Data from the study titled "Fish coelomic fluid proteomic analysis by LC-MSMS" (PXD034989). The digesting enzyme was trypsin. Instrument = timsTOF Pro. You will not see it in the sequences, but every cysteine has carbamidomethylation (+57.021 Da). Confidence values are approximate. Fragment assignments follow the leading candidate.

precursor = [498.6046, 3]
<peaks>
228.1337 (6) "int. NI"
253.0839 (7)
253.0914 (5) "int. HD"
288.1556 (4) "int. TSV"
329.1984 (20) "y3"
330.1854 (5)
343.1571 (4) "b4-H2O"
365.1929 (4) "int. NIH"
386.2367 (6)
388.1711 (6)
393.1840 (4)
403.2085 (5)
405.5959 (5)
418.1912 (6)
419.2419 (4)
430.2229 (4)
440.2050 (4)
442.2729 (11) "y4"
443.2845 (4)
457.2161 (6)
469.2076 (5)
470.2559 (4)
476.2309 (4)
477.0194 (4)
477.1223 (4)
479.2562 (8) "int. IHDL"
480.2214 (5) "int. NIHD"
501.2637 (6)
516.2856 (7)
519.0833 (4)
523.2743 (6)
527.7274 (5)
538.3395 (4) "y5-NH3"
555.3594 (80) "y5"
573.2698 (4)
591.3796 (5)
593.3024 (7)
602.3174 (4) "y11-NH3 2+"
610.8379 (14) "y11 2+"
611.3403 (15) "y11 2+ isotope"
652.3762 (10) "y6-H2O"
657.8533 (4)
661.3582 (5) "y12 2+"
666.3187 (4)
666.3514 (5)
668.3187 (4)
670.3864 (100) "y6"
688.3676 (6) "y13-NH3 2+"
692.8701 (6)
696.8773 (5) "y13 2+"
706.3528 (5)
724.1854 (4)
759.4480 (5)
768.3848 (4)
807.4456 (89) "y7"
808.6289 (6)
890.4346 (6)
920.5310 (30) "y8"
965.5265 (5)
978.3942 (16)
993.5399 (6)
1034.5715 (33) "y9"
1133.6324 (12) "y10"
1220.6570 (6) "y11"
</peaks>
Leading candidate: TATSVNIHDLLPGR, secure
Modified residues: none
Theoretical neutral mass: 1492.7998 Da
Intensity explained: 70%
Backbone bonds with an ion: 11 of 13
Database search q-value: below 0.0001
Observed mass: 1492.792 Da